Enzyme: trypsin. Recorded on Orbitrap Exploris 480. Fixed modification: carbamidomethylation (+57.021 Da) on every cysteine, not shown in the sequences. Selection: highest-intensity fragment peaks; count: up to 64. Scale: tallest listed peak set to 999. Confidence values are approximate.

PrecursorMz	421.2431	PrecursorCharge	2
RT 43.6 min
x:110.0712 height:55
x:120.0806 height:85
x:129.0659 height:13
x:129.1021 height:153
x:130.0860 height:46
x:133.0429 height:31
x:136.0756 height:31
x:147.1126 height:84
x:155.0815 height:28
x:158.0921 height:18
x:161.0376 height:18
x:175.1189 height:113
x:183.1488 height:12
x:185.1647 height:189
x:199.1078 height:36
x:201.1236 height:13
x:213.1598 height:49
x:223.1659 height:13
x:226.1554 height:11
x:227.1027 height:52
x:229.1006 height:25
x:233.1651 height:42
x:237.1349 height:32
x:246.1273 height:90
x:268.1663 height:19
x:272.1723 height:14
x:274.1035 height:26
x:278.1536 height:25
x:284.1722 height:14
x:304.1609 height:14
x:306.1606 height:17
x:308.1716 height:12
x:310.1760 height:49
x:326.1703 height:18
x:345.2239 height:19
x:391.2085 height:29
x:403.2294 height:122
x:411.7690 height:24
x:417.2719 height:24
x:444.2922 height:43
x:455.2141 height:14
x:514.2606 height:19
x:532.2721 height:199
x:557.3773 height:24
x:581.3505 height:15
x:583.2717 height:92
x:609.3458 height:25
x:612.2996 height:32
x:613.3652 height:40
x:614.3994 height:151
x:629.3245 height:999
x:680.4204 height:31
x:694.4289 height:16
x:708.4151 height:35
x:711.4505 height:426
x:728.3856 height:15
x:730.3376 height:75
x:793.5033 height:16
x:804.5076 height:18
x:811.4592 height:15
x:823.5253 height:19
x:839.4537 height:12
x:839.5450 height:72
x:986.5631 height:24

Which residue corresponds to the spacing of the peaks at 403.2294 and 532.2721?
Subtraction gives 129.0427, which matches the residue mass of glutamate (E) (129.0426).

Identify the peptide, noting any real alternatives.
IVPEVER
Match confidence: 99%

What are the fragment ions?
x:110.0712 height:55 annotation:?
x:120.0806 height:85 annotation:?
x:129.0659 height:13 annotation:?
x:129.1021 height:153 annotation:?
x:130.0860 height:46 annotation:?
x:133.0429 height:31 annotation:?
x:136.0756 height:31 annotation:?
x:147.1126 height:84 annotation:?
x:155.0815 height:28 annotation:?
x:158.0921 height:18 annotation:y1-NH3
x:161.0376 height:18 annotation:?
x:175.1189 height:113 annotation:y1
x:183.1488 height:12 annotation:?
x:185.1647 height:189 annotation:a2
x:199.1078 height:36 annotation:PE-CO internal
x:201.1236 height:13 annotation:?
x:213.1598 height:49 annotation:b2
x:223.1659 height:13 annotation:?
x:226.1554 height:11 annotation:?
x:227.1027 height:52 annotation:PE internal
x:229.1006 height:25 annotation:?
x:233.1651 height:42 annotation:?
x:237.1349 height:32 annotation:?
x:246.1273 height:90 annotation:?
x:268.1663 height:19 annotation:?
x:272.1723 height:14 annotation:?
x:274.1035 height:26 annotation:?
x:278.1536 height:25 annotation:?
x:284.1722 height:14 annotation:?
x:304.1609 height:14 annotation:y2
x:306.1606 height:17 annotation:y5-H2O 2+
x:308.1716 height:12 annotation:?
x:310.1760 height:49 annotation:?
x:326.1703 height:18 annotation:VPE internal
x:345.2239 height:19 annotation:?
x:391.2085 height:29 annotation:?
x:403.2294 height:122 annotation:y3
x:411.7690 height:24 annotation:?
x:417.2719 height:24 annotation:?
x:444.2922 height:43 annotation:?
x:455.2141 height:14 annotation:PEVE internal
x:514.2606 height:19 annotation:y4-H2O
x:532.2721 height:199 annotation:y4
x:557.3773 height:24 annotation:?
x:581.3505 height:15 annotation:?
x:583.2717 height:92 annotation:?
x:609.3458 height:25 annotation:?
x:612.2996 height:32 annotation:y5-NH3
x:613.3652 height:40 annotation:?
x:614.3994 height:151 annotation:?
x:629.3245 height:999 annotation:y5
x:680.4204 height:31 annotation:?
x:694.4289 height:16 annotation:?
x:708.4151 height:35 annotation:?
x:711.4505 height:426 annotation:?
x:728.3856 height:15 annotation:y6
x:730.3376 height:75 annotation:?
x:793.5033 height:16 annotation:?
x:804.5076 height:18 annotation:?
x:811.4592 height:15 annotation:?
x:823.5253 height:19 annotation:?
x:839.4537 height:12 annotation:?
x:839.5450 height:72 annotation:?
x:986.5631 height:24 annotation:?

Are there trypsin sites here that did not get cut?
None.

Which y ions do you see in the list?
y1, y2, y3, y4, y5 and y6.

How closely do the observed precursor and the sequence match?
Theoretical m/z 421.2425; mass error +1.3 ppm.

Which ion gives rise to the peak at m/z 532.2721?
That's y4 at m/z 532.2721, in other words the last 4 residues (EVER), charge 1+.